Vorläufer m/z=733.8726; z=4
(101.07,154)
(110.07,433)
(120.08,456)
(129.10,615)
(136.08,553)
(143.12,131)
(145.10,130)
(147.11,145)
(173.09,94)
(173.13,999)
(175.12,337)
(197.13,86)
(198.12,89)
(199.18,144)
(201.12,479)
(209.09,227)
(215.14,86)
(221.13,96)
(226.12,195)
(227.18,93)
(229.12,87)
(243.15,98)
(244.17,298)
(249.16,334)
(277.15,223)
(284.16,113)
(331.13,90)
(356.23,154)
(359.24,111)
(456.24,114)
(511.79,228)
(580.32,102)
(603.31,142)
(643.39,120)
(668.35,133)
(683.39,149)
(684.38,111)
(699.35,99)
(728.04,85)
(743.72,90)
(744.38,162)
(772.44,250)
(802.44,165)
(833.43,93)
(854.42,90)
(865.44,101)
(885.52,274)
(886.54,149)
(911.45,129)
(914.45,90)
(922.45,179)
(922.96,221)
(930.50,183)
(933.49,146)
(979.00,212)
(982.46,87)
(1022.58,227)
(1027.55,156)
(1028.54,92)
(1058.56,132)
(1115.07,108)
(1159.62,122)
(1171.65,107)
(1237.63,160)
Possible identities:
1) SLTASQDPEHSLTEYIHHLEVIQQR isolated at M+1 - 90%
Mods: none
Calculated monoisotopic mass: 2930.4522 Da
Bond coverage: 11 of 24
Protein's organism: Homo sapiens
Fragment matches:
101.07	immonium Q
110.07	immonium H
136.08	immonium Y
173.13	a2
175.12	y1
201.12	b2
284.16	b3-H2O
331.13	internal SQD
511.79	y8²⁺
580.32	y9²⁺
643.39	y5
668.35	y16³⁺
743.72	y18³⁺
772.44	y6
833.43	y13²⁺
885.52	y7
933.49	y15²⁺
1022.58	y8
1115.07	y18²⁺
1159.62	y9

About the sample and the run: This sample is of Homo sapiens origin. The sample was digested using trypsin. Method used for fragmentation: HCD.